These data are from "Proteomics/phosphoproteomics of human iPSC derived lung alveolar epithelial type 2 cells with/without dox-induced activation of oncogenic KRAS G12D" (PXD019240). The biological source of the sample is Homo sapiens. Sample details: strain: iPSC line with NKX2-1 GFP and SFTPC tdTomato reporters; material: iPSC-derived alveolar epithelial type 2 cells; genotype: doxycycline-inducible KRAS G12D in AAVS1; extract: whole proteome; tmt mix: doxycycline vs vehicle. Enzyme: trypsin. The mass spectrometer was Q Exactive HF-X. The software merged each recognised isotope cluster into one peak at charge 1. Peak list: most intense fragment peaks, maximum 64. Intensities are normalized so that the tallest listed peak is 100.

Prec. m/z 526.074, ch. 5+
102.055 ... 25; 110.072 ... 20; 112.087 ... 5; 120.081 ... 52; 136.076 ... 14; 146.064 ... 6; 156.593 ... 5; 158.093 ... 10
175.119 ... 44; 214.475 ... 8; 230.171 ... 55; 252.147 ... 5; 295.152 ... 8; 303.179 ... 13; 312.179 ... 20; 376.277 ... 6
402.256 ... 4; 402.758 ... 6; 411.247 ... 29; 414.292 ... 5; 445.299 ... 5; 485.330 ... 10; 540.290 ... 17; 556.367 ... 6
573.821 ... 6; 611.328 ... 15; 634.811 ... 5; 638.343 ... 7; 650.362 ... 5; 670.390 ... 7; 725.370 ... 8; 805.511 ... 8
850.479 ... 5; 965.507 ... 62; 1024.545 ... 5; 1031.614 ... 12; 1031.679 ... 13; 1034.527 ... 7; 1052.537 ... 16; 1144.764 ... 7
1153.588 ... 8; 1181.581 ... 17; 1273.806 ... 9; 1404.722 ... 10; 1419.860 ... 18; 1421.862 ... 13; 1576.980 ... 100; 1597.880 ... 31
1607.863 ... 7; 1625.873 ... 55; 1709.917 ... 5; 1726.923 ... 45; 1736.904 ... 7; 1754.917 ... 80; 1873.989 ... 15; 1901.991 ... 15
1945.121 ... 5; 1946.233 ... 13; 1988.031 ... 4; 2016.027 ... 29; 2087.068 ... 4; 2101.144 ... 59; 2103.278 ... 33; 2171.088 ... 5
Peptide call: [TMT6plex]-RFPGYDSESK[TMT6plex]EFNAEVHR
P(correct): 0.99
Other possibilities: nothing close
Modified residues: a TMT 6/10/11-plex tag on the N-terminus and a TMT 6/10/11-plex tag on K10
Elemental formula: C111[13C]8H178N30[15N]2O35
Monoisotopic mass: 2625.3341 Da
Share of listed intensity explained: 66%
Bond coverage: 13 of 17
Taxon: Homo sapiens
Peak identities: 175.119 y1, 312.179 y2, 156.593 y2^2, 411.247 y3, 540.290 y4, 611.328 y5, 725.370 y6, 850.479 b5, 965.507 b6, 1052.537 b7, 1181.581 b8, 634.811 b9^2, 1625.873 b10, 1754.917 b11, 1901.991 b12, 2016.027 b13, 2087.068 b14, 158.093 y1-NH3, 295.152 y2-NH3, 670.390 b4-NH3, 1034.527 b7-H2O, 1607.863 b10-H2O, 1736.904 b11-H2O, 1024.545 a7, 1153.588 a8, 1597.880 a10, 1726.923 a11, 1873.989 a12, 1988.031 a13, 445.299 internal SK[TMT6plex], 102.055 immonium E, 110.072 immonium H, 112.087 immonium R-NH3, 120.081 immonium F, 136.076 immonium Y, 230.171 cleaved tag